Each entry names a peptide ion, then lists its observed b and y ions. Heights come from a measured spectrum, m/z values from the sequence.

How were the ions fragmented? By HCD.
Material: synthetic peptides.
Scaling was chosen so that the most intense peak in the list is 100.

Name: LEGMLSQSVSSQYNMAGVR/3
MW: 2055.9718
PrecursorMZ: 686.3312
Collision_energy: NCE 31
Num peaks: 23
175.119 74 y1
243.134 54 b2
267.147 13 y5(2+)
274.187 8 y2
300.155 40 b3
331.209 29 y3
402.246 34 y4
405.700 4 y7(2+)
431.196 12 b4
513.245 5 y9(2+)
533.286 37 y5
544.280 27 b5
556.761 11 y10(2+)
647.329 62 y6
757.357 3 y14(2+)
810.393 100 y7
846.403 9 b8
938.451 25 y8
945.471 1 b9
972.451 12 y18(2+)
1025.483 22 y9
1112.515 45 y10
1298.616 9 y12

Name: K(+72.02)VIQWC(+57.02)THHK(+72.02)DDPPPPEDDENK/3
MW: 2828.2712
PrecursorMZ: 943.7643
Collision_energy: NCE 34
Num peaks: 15
147.113 7 y1
261.156 13 y2
300.192 52 b2
413.276 19 b3
472.204 7 y8(2+)
505.225 9 y4
520.730 11 y9(2+)
541.334 3 b4
569.257 5 y10(2+)
620.252 5 y5
846.348 22 y7
943.400 22 y8
1040.453 35 y9
1051.940 4 y17(2+)
1137.506 100 y10

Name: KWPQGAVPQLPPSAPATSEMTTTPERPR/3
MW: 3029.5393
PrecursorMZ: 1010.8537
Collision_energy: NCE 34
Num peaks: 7
175.119 22 y1
272.172 9 y2
963.473 59 y18(2+)
1020.015 8 y19(2+)
1132.571 100 y21(2+)
1246.134 12 y24(2+)
1358.690 35 y26(2+)

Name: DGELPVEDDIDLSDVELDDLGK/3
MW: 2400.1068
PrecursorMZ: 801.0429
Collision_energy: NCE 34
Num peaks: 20
147.113 24 y1
173.056 32 b2
204.134 30 y2
302.098 100 b3
317.218 25 y3
415.182 19 b4
432.245 20 y4
512.235 4 b5
547.272 32 y5
611.304 6 b6
660.356 50 y6
740.346 10 b7
789.399 66 y7
888.467 26 y8
970.400 5 b9
1003.494 35 y9
1090.526 38 y10
1198.511 15 b11
1203.610 6 y11
1318.637 15 y12

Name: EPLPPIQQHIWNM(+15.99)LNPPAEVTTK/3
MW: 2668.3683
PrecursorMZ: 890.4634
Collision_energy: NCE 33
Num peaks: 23
147.113 6 y1
227.103 12 b2
248.160 5 y2
340.187 4 b3
349.208 11 y3
373.208 2 y7(2+)
421.735 15 y8(2+)
437.239 3 b4
448.277 7 y4
648.356 2 y6
727.383 1 b12(2+)
745.409 18 y7
842.462 100 y8
903.493 3 b8
956.505 18 y9
1069.589 7 y10
1117.075 5 y19(2+)
1153.636 3 b10
1165.602 11 y20(2+)
1216.624 9 y11
1330.667 2 y12
1453.759 2 b12
1516.746 2 y13

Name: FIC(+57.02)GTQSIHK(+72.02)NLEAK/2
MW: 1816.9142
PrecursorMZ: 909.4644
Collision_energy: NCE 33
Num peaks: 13
147.113 35 y1
218.150 91 y2
261.160 42 b2
347.193 17 y3
460.277 30 y4
478.212 33 b4
574.320 43 y5
774.436 51 y6
911.495 100 y7
1024.579 36 y8
1111.611 82 y9
1239.669 44 y10
1397.738 72 y12

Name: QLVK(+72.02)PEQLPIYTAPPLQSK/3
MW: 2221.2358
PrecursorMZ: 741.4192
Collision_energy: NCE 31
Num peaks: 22
147.113 30 y1
234.145 4 y2
242.150 5 b2
271.171 3 b4(2+)
335.200 7 y6(2+)
341.218 21 b3
362.203 1 y3
384.219 1 b6(2+)
541.334 14 b4
553.316 11 b9(2+)
572.340 9 y5
638.387 4 b5
669.393 100 y6
740.430 9 y7
767.430 7 b6
841.462 6 y15(2+)
841.478 6 y8
895.488 11 b7
1004.541 16 y9
1008.572 21 b8
1214.678 7 y11
1218.709 1 b10

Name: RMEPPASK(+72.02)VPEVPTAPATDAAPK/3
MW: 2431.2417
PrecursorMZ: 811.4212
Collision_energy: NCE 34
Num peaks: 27
147.113 13 y1
244.166 15 y2
288.149 6 b2
315.203 4 y3
385.706 5 y8(2+)
386.240 10 y4
417.191 23 b3
485.245 5 b8(2+)
501.267 3 y5
514.244 3 b4
520.275 12 y11(2+)
534.779 12 b9(2+)
602.314 5 y6
682.334 32 b6
697.361 6 b12(2+)
769.366 24 b7
770.404 51 y8
841.441 17 y9
942.489 18 y10
969.482 47 b8
1039.542 100 y11
1068.551 77 b9
1138.610 10 y12
1267.653 6 y13
1294.646 25 b11
1364.706 36 y14
1393.714 18 b12

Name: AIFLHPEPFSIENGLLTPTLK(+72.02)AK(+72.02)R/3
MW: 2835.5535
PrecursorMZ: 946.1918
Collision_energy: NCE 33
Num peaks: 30
175.119 10 y1
185.128 4 b2
332.197 6 b3
375.235 3 y2
445.281 3 b4
446.272 9 y3
453.248 2 b8(2+)
479.290 18 y7(2+)
529.814 6 y8(2+)
570.298 2 b10(2+)
582.340 13 b5
646.388 10 y4
759.472 6 y5
776.893 26 b14(2+)
808.435 9 b7
860.520 6 y6
957.573 100 y7
989.028 3 b18(2+)
1052.556 8 b9
1058.620 50 y8
1139.588 10 b10
1171.704 36 y9
1252.672 8 b11
1284.789 3 y10
1341.810 3 y11
1381.715 8 b12
1455.853 3 y12
1552.779 10 b14
1665.864 5 b15
1778.948 3 b16